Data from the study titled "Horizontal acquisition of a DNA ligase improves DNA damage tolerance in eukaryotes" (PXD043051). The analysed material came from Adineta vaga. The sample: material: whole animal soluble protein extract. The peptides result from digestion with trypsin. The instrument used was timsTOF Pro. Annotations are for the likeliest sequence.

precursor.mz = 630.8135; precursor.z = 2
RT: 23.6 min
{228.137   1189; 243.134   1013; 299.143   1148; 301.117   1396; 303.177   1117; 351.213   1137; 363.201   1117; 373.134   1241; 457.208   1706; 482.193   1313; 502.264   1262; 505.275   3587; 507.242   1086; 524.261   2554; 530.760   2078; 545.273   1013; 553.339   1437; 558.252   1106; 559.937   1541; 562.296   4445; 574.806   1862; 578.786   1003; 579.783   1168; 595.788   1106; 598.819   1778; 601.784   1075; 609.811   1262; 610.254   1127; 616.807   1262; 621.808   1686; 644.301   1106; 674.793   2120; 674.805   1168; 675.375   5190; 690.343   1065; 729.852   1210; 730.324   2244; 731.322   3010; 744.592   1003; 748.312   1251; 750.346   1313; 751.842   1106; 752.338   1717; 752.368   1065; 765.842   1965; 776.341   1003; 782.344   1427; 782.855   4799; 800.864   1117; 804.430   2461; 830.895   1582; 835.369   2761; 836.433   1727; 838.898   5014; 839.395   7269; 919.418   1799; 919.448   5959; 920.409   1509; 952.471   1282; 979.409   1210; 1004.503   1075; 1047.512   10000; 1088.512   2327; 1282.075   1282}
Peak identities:
| m/z | ion |
|---|---|
| 303.177 | y2 +QR |
| 505.275 | y4 +TT |
| 562.296 | y5 +G |
| 675.375 | y6 +L |
| 804.430 | y7 +E |
| 919.448 | y8 +D |
| 1047.512 | y9 +Q |
| 524.261 | y9^2 |
| 457.208 | b4 |
| 545.273 | y5-17 |
| 839.395 | b8-18 |
| 621.808 | parent-18^2 |
| 373.134 | int(QDE) |
Match: NVQDELGTTQR
Match confidence: near certain, 99%
Modified residues: none; Formula: C50H85N17O21; Monoisotopic mass: 1259.6106 Da; Matched intensity: 38%; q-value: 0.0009; Neutral mass: 1259.612 Da; Residues the ladder does not order: N1-V2, Q10-R11